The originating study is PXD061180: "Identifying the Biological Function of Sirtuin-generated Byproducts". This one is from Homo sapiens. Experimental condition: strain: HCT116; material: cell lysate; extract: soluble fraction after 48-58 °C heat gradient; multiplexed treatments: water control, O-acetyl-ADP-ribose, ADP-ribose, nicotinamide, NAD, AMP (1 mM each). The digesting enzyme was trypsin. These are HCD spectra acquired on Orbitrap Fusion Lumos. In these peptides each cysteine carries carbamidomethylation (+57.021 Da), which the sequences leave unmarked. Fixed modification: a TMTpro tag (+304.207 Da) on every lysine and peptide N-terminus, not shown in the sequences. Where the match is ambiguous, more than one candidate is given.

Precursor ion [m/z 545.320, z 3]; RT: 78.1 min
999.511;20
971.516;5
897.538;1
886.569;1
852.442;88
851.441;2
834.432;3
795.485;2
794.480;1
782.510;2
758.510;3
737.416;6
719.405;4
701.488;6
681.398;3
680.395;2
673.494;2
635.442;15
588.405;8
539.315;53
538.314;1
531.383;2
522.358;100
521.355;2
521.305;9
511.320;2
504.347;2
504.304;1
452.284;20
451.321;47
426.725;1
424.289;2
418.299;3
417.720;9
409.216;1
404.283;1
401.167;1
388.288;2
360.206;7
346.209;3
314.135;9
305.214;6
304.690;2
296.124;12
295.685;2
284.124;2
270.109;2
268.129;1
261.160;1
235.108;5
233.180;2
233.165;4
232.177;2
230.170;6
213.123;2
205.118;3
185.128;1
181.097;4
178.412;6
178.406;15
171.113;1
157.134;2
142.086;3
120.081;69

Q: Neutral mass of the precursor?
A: In daltons, 1632.938, from (m/z − 1.00728) × 3.

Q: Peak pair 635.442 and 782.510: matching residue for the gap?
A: Here the gap is 147.068, a match for phenylalanine (F) with its residue mass of 147.068.

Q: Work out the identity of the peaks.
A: imm(F) = 120.08, int LA-CO = 157.13, int LA = 185.13, int FL-CO = 233.17, int FL = 261.16, int PTD-H2O = 296.12, cleaved tag = 305.21, int PTD = 314.14, int SPTD = 401.17, a1 = 424.29, y1 = 451.32, b1 = 452.28, y2-H2O = 504.35, a2 = 511.32, b2-H2O = 521.31, y2 = 522.36, b2 = 539.32, y3 = 635.44, b4-H2O = 719.41, b4 = 737.42, y4 = 782.51, b5-H2O = 834.43, b5 = 852.44, y5 = 897.54, a6 = 971.52, b6 = 999.51

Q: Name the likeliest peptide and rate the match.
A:
  FSPTDFLAK (high, 99%)

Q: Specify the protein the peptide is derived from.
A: Leucine-rich PPR motif-containing protein, mitochondrial (LRPPRC, P42704), residues 179 to 187.

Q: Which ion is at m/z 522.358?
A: The peak at m/z 522.358 is assigned to y2, which represents the last 2 residues (AK), charge 1+.